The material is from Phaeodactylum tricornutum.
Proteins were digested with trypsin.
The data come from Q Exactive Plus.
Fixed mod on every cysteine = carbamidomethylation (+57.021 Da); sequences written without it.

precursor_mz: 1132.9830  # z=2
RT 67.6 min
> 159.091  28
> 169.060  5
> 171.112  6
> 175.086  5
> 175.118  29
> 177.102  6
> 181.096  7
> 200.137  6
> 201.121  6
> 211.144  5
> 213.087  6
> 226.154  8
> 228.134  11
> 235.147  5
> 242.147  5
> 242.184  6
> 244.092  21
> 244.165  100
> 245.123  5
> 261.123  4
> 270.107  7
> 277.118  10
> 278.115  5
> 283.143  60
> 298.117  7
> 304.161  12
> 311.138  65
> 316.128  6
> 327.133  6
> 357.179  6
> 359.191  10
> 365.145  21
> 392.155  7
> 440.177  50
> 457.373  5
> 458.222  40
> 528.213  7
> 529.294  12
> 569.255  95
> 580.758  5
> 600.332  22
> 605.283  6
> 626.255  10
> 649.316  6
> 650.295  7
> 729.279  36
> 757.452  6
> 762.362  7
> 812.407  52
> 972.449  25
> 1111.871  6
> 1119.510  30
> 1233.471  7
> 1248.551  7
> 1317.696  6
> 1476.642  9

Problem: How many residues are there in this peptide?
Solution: The peptide has 18 residues.

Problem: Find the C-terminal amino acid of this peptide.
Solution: Lysine (K).

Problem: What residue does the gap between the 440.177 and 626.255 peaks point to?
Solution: Taking the difference yields 186.078, in agreement with tryptophan (W), residue mass 186.079.

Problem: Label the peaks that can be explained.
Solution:
- 244.165: y2 +PK
- 359.191: y3 +D
- 529.294: y5 +GI
- 600.332: y6 +A
- 812.407: y8 +PD
- 972.449: y9 +C
- 1119.510: y10 +F
- 1248.551: y11 +E
- 1476.642: y13 +NN
- 311.138: b2 +YF
- 440.177: b3 +E
- 626.255: b4 +W
- 226.154: y2-H2O
- 283.143: a2
- 171.112: int GI
- 213.087: int PD
- 242.147: int AGI
- 244.092: int NE
- 277.118: int FE
- 298.117: int EW-H2O
- 316.128: int EW
- 392.155: int YNN
- 569.255: int PDAGID
- 159.091: imm W

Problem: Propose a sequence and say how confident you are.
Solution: YFEWYNNEFCPDAGIDPK
Match confidence: confident, 99%

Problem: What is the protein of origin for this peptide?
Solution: magnesium chelatase (CHLH, B5Y3F4), residues 258 to 275.

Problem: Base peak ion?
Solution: The ion at m/z 244.165 is y2, corresponding to the last 2 residues (PK), charge 1+.

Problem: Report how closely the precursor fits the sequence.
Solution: m/z calculated: 1132.9833. Resulting error: -0.3 ppm.

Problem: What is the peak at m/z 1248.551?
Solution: You are looking at y11 at m/z 1248.551, which corresponds to the last 11 residues (EFCPDAGIDPK), charge 1+.